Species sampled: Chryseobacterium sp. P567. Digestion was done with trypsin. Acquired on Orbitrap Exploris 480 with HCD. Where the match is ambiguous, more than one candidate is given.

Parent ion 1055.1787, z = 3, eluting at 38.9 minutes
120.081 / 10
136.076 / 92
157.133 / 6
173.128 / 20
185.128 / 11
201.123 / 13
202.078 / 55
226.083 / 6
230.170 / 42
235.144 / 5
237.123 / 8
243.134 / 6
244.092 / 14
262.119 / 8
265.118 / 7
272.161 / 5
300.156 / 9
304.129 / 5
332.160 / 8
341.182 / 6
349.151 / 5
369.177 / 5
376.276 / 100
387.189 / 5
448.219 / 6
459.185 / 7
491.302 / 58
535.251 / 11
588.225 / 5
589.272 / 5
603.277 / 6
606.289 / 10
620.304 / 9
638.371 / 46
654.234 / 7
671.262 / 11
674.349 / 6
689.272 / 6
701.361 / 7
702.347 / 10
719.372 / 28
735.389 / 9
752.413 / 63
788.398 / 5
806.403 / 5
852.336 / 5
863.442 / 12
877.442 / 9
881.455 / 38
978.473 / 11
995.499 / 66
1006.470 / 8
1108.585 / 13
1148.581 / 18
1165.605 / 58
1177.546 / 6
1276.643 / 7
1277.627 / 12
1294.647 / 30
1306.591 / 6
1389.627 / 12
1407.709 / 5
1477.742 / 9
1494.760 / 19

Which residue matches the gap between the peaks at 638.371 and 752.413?
A difference of 114.042 is observed; it matches asparagine (N), residue mass 114.043.

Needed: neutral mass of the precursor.
A neutral mass of 3162.514 Da follows from (m/z − 1.00728) × 3.

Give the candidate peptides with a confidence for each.
LASSFNVSAGNEETYVSLEGLNENFDK[TMT6plex]
Probability correct: 99%

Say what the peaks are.
376.276: y1
136.076: Y immonium
995.499: y6
752.413: y4
1165.605: y8
491.302: y2
638.371: y3
230.170: whole tag
881.455: y5
1294.647: y9
719.372: b7
173.128: internal SL-CO
1494.760: y11
1148.581: y8-NH3
244.092: internal NE
201.123: internal SL
1108.585: y7
863.442: y5-H2O
1277.627: y9-NH3
1389.627: b14-H2O
978.473: y6-NH3
185.128: b2
702.347: b7-NH3
120.081: F immonium
620.304: b6
735.389: y4-NH3
300.156: internal LEG
1477.742: y11-NH3
877.442: b9
237.123: internal TY-CO
262.119: internal FN
1276.643: y9-H2O
701.361: b7-H2O
265.118: internal TY
448.219: internal SFNV
1306.591: b13
157.133: a2
1177.546: b12
243.134: internal LE
603.277: b6-NH3
226.083: internal NE-H2O
341.182: b4-H2O
272.161: b3
806.403: b8
387.189: internal SLEG
788.398: b8-H2O
349.151: internal SFN

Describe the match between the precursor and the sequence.
Theory gives m/z 1055.1805; the error is then -1.7 ppm.

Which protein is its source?
Insulinase family protein (EG352_01655, A0AAD0YTD5, Chryseobacterium indologenes), residues 617 to 643; it is shared, with other genes numbering 1.

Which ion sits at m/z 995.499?
The peak at m/z 995.499 is y6: the last 6 residues (NENFDK), charge 1+.

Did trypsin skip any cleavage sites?
No missed cleavages.